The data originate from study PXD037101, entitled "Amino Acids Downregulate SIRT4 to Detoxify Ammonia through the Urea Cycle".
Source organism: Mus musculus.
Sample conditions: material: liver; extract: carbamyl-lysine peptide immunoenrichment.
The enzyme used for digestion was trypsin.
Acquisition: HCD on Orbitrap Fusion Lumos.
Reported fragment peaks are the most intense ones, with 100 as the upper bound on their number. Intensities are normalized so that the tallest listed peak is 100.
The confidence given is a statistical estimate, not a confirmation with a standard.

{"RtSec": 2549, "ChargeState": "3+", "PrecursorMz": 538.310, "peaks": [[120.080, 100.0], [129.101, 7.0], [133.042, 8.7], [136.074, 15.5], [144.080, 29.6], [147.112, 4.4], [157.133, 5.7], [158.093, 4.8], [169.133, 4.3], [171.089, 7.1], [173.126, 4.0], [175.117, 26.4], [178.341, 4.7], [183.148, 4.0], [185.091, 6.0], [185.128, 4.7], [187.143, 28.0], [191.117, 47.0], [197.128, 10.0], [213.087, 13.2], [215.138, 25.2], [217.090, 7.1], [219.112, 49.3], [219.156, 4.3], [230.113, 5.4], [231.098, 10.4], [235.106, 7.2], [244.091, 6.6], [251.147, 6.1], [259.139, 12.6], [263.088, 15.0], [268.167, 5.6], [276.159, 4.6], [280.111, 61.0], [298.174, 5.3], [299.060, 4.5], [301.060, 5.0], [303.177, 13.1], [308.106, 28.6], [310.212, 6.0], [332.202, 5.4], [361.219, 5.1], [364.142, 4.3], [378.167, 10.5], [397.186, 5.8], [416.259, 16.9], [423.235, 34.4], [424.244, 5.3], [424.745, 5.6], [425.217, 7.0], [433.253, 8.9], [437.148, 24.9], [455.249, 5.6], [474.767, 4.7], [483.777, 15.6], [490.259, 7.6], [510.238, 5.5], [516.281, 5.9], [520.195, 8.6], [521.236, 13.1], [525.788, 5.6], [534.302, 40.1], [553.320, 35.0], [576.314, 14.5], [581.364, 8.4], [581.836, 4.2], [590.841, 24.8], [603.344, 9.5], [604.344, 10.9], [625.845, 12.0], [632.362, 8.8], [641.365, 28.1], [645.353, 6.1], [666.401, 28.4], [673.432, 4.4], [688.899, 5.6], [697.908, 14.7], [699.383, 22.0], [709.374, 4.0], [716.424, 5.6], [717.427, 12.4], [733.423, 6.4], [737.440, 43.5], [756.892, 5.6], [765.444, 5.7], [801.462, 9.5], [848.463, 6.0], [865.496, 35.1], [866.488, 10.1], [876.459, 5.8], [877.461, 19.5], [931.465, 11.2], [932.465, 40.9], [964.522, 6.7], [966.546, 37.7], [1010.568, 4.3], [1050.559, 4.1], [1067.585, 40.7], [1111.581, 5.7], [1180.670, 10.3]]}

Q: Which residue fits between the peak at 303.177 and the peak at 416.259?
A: The step is 113.082; leucine or isoleucine (L/I) has residue mass 113.084 and matches it.

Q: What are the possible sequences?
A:
1. FALTLTTQALHIQR (confidence 99%)

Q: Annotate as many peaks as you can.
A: 120.08: imm. F; 219.11: b2; 191.12: a2; 737.44: y6; 1067.59: y9; 534.30: y9++; 966.55: y8; 865.50: y7; 553.32: y4; 666.40: y5; 641.37: y11++; 187.14: LT-CO internal; 175.12: y1; 215.14: LT internal; 590.84: y10++; 416.26: y3; 483.78: y8++; 697.91: y12++; 303.18: y2; 1180.67: y10; 197.13: LT-H2O internal; 632.36: y11-H2O++; 733.42: y13++; 848.46: y7-NH3; 157.13: AL-CO internal; 688.90: y12-H2O++; 424.75: y7-NH3++; 525.79: y9-NH3++; 230.11: TQ internal; 158.09: y1-NH3; 474.77: y8-H2O++; 185.13: AL internal; 581.84: y10-H2O++; 1050.56: y9-NH3

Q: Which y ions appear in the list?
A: y1, y2, y3, y4, y5, y6, y7, y8, y9, y10, y11, y12 and y13.

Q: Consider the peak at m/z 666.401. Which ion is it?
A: The ion observed at m/z 666.401 is y5. It represents the last 5 residues (LHIQR), charge 1+.

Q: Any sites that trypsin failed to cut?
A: Zero missed sites.